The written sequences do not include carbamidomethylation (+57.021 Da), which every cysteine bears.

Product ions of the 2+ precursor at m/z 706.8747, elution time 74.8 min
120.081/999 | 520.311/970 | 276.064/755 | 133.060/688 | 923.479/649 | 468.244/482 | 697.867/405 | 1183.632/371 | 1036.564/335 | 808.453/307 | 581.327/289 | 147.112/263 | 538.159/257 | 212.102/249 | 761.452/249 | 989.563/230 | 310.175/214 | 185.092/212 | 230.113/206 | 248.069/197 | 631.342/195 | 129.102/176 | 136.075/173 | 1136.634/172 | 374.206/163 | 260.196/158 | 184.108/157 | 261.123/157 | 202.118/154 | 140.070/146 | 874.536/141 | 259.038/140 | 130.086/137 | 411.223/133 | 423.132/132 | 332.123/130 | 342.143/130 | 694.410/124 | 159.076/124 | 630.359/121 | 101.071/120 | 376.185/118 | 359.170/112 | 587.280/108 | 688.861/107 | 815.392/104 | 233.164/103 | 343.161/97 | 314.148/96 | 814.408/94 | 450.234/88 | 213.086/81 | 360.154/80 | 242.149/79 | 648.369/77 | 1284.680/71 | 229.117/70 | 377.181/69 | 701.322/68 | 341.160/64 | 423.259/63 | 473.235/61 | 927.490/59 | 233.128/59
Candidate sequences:
  QTFLDNLLGTYK (confidence 99%)
PTMs: none
Chemical formula: C65H101N15O20
Calculated monoisotopic mass: 1411.7347 Da
Error: +0.1 ppm
Share of listed intensity explained: 54%
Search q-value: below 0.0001
Source protein: Uncharacterized protein LOC116296688 (LOC116296688, A0A6P8HZ90)
Residues: 761-772
Order not shown by the fragments: none
What each peak is: a1 (101.071), imm. F (120.081), y1-H2O (129.102), y1-NH3 (130.086), imm. Y (136.075), y1 (147.112), int. GT (159.076), a2 (202.118), b2-H2O (212.102), b2-NH3 (213.086), int. LD (229.117), b2 (230.113), y2 (310.175), int. LDN (343.161), b3-H2O (359.170), b3-NH3 (360.154), int. FLD (376.185), b3 (377.181), y3 (411.223), y4-H2O (450.234), y4 (468.244), b4-NH3 (473.235), y5 (581.327), b5-H2O (587.280), y6 (694.410), parent-H2O^2 (697.867), b6-H2O (701.322), y7 (808.453), b7-H2O (814.408), b7-NH3 (815.392), y8 (923.479), b8-H2O (927.490), y9 (1036.564), y10 (1183.632), y11 (1284.680)

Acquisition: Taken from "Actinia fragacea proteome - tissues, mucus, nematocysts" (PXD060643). Sample species: Actinia fragacea. Conditions of this sample: material: nematocysts; extract: SDT buffer protein extract, trypsin digest. Enzyme used for proteolysis: trypsin. What were the spectra measured on? Q Exactive HF.